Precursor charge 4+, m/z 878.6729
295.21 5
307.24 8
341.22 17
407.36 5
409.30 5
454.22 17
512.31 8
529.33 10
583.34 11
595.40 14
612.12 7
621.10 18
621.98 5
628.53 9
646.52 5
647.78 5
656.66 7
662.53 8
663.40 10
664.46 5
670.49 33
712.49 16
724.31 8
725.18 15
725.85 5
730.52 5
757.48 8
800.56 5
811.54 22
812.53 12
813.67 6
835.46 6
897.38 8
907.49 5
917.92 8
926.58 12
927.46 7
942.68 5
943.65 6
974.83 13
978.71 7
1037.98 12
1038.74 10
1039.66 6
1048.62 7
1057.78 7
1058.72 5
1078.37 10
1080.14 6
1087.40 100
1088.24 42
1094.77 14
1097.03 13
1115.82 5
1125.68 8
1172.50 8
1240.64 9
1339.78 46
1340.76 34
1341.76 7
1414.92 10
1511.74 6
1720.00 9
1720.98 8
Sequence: SHC[Propionamide]IAEVDKDAVPENLPPLTADFAEDKEVC[Carbamidomethyl]K
Confidence in the match: 70%
Neutral mass: 3510.662 Da
Fragment assignments:
295.21 5 ?
307.24 8 y2
341.22 17 ?
407.36 5 ?
409.30 5 ?
454.22 17 ?
512.31 8 b4
529.33 10 ?
583.34 11 b5
595.40 14 ?
612.12 7 ?
621.10 18 b11²⁺ or y10²⁺
621.98 5 ?
628.53 9 ?
646.52 5 y5-NH3
647.78 5 ?
656.66 7 y11²⁺
662.53 8 ?
663.40 10 y5
664.46 5 y5 M+1
670.49 33 b12²⁺
712.49 16 b6
724.31 8 ?
725.18 15 y19³⁺
725.85 5 ?
730.52 5 ?
757.48 8 ?
800.56 5 ?
811.54 22 b7
812.53 12 b7 M+1
813.67 6 ?
835.46 6 ?
897.38 8 b16²⁺
907.49 5 y7
917.92 8 ?
926.58 12 b8
927.46 7 b8 M+1
942.68 5 ?
943.65 6 ?
974.83 13 ?
978.71 7 y8
1037.98 12 ?
1038.74 10 ?
1039.66 6 ?
1048.62 7 ?
1057.78 7 ?
1058.72 5 ?
1078.37 10 y19-H2O²⁺
1080.14 6 ?
1087.40 100 y19²⁺
1088.24 42 ?
1094.77 14 ?
1097.03 13 y29³⁺
1115.82 5 ?
1125.68 8 y9
1172.50 8 y21²⁺
1240.64 9 y10
1339.78 46 b12
1340.76 34 b12 M+1
1341.76 7 ?
1414.92 10 ?
1511.74 6 ?
1720.00 9 y15
1720.98 8 y15 M+1

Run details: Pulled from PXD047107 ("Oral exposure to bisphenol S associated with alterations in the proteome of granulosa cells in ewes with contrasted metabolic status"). Organism(s): Ovis aries. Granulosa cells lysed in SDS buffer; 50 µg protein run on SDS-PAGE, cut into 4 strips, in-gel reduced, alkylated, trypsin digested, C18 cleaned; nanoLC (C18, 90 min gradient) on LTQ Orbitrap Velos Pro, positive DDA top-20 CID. Sample details: strain: Ile-de-France; material: granulosa cells from preovulatory follicles; fraction: gel band 1. Proteolysis was carried out with trypsin. What were the spectra measured on? LTQ Orbitrap Velos. Expect fragment mass errors of up to 0.5 m/z.